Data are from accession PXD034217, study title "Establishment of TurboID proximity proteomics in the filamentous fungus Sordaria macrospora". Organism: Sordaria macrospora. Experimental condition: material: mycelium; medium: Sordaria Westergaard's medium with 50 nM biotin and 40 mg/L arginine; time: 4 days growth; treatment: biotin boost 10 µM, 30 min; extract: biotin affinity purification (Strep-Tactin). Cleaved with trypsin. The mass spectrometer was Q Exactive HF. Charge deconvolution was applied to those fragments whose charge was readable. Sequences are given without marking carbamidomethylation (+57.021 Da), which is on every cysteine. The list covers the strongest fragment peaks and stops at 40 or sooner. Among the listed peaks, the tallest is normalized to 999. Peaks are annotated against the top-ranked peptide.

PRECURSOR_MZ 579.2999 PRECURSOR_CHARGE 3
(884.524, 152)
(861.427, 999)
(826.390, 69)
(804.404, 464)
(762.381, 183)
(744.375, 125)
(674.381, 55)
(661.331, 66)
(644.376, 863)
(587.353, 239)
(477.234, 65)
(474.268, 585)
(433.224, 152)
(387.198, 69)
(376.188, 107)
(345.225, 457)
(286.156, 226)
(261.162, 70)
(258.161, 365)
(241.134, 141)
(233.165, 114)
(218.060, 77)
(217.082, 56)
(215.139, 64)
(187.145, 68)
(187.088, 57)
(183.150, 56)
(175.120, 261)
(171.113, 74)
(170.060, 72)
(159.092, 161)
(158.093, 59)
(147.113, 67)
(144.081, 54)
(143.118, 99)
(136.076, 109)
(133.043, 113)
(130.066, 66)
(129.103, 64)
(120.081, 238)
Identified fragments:
120.081 → imm. F
133.043 → imm. C(cam)
143.118 → LG-28 internal
158.093 → y1-17
159.092 → imm. W
171.113 → LG internal
175.120 → y1
187.145 → TL-28 internal
215.139 → TL internal
217.082 → DT internal
218.060 → GC internal
233.165 → FL-28 internal
258.161 → a2
261.162 → FL internal
286.156 → b2
345.225 → y3
376.188 → FLD internal
433.224 → b3
474.268 → y4
477.234 → FLDT internal
587.353 → y5
644.376 → y6
661.331 → b5
744.375 → b6-18
762.381 → b6
804.404 → y7
861.427 → y8
Match: WVFLDTLGCGLEGLR (0.99)
Modified residues: only the fixed ones | Elemental formula: C79H122N20O22S | Cleavages seen: 11 of 14 | Protein match: 2-methylcitrate dehydratase (SMACR_01359, A0A8S8ZW27) | Residues: 108-122 | Taxon: Sordaria macrospora | Precursor neutral mass: 1734.878 Da | Order taken from the database: W1-V2, L4-D5, G13-L14